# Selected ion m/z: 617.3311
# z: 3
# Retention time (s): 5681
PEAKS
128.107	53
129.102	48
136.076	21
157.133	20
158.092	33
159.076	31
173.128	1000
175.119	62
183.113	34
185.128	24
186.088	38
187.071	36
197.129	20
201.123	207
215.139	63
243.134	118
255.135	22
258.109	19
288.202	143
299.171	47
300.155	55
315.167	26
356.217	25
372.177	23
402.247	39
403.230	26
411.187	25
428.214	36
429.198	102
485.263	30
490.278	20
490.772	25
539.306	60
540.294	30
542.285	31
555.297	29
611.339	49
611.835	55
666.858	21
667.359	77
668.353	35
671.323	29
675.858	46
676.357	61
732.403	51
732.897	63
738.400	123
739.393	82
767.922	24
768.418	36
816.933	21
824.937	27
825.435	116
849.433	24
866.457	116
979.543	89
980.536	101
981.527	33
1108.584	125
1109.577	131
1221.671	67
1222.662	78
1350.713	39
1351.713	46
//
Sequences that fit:
1. TVNALEIELQAQHN(deam)LR 0.55
2. TVNALEIELQAQ(deam)HNLR 0.10
3. TVNALEIELQ(deam)AQHNLR 0.10
4. something unlisted 0.25
The site of the modification is ambiguous.
Neutral mass: 1848.971 Da
Assigned peaks (top candidate): 175.119 y1, 288.202 y2, 403.230 y3, 540.294 y4, 668.353 y5, 739.393 y6, 980.536 y8, 490.772 y8²⁺, 1109.577 y9, 555.297 y9²⁺, 1222.662 y10, 611.835 y10²⁺, 1351.713 y11, 676.357 y11²⁺, 732.897 y12²⁺, 768.418 y13²⁺, 825.435 y14²⁺, 201.123 b2, 315.167 b3, 158.092 y1-NH3, 667.359 y11-H2O²⁺, 816.933 y14-NH3²⁺, 866.457 y15-NH3²⁺, 183.113 b2-H2O, 173.128 a2, 611.339 prec-H2O³⁺, 157.133 int(AL-CO), 185.128 int(AL), 186.088 int(NA), 215.139 int(LE-CO), 243.134 int(LE), 299.171 int(NAL), 356.217 int(LEI), 372.177 int(EIE), 428.214 int(NALE), 485.263 int(LEIE)

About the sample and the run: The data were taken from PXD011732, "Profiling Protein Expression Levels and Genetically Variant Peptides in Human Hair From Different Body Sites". Organism of origin: Homo sapiens. Enzymatic digestion was performed using trypsin. The spectra come from Q Exactive, and fragmentation was by HCD.